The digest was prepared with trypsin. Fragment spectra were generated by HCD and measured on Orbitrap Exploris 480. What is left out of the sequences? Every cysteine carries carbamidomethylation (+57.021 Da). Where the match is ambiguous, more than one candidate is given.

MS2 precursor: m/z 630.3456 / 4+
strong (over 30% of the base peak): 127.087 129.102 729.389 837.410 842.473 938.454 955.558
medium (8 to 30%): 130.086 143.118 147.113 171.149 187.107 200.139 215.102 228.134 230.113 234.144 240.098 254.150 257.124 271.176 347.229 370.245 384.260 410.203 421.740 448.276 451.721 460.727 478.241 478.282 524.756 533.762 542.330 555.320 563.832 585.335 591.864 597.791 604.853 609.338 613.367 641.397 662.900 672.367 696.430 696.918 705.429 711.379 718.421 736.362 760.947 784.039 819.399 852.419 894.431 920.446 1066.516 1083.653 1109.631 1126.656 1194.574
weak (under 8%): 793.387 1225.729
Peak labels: y_1 +K 147.113; y_2 +S 234.144; y_3 +I 347.229; y_4 +T 448.276; y_5 +H 585.335; y_6 +S 672.367; y_7 +G 729.389; y_8 +I 842.473; y_8²⁺ 421.740; y_9 +L 955.558; y_9²⁺ 478.282; y_10 +K(carb) 1126.656; y_10²⁺ 563.832; y_11 +V 1225.729; y_11²⁺ 613.367; y_12²⁺ +V 662.900; b_2 +VD 215.102; b_6 736.362; b_7 +T 837.410; b_8 +T 938.454; b_9 +Q 1066.516; b_9²⁺ 533.762; b_10 +Q 1194.574; b_10²⁺ 597.791; y_1-H2O 129.102; y_1-NH3 130.086; y_7-H2O 711.379; y_10-NH3 1109.631; y_10-NH3²⁺ 555.320; y_11-NH3²⁺ 604.853; y_13-NH3²⁺ 718.421; b_7-H2O 819.399; b_7-H2O²⁺ 410.203; b_8-H2O 920.446; b_8-H2O²⁺ 460.727; b_9-H2O²⁺ 524.756; a_2 187.107; internal QV-CO 200.139; internal QV 228.134; internal TQ 230.113; internal QQ 257.124; internal VK(carb) 271.176; internal VVK(carb) 370.245; internal VK(carb)L 384.260
Peptide: VDTRYTTTQQVVK(carb)LIGSHTISK [probable, 90%]
Theoretical neutral mass: 2517.3551 Da | Error: -0.7 ppm | Share of listed intensity explained: 78% | Bond coverage: 17 of 21 | Observed mass: 2517.353 Da | Order taken from the database: V1-D2, T3-T6